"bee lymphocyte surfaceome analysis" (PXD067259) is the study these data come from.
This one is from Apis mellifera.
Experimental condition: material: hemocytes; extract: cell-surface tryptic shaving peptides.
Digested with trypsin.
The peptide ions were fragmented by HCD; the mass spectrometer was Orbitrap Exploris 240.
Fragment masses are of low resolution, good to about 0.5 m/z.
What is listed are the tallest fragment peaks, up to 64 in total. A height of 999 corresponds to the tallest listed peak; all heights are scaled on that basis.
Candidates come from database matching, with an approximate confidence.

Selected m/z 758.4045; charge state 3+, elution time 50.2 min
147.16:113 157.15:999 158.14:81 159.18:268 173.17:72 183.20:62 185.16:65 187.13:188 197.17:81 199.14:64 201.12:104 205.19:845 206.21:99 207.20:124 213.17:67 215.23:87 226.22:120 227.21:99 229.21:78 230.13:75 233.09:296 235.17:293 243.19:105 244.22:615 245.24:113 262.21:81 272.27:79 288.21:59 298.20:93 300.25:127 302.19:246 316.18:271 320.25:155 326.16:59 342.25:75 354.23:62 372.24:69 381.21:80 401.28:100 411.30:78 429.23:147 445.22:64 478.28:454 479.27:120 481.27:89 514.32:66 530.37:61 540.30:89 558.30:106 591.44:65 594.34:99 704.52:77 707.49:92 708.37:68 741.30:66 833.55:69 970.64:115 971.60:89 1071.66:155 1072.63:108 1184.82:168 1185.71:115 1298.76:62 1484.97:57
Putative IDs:
  TMSVEIEWILTHELIPHPK | 99%
Formula: C105H165N25O29S | Calculated monoisotopic mass: 2272.1926 Da | Mass error: -0.4 ppm | Intensity explained: 48% | Cleavages seen: 12 of 18 | Neutral mass: 2272.192 Da | Stretches of unproven order: T1-M2, V4-I9
Annotated peaks:
- 147.16: y1
- 244.22: y2
- 381.21: y3
- 478.28: y4
- 591.44: y5
- 704.52: y6
- 833.55: y7
- 970.64: y8
- 1071.66: y9
- 1184.82: y10
- 233.09: b2
- 320.25: b3
- 226.22: y2-H2O
- 215.23: b2-H2O
- 302.19: b3-H2O
- 401.28: b4-H2O
- 530.37: b5-H2O
- 205.19: a2
- 159.18: immonium W
- 479.27: y4 M+1
- 971.60: y8 M+1
- 1072.63: y9 M+1
- 1185.71: y10 M+1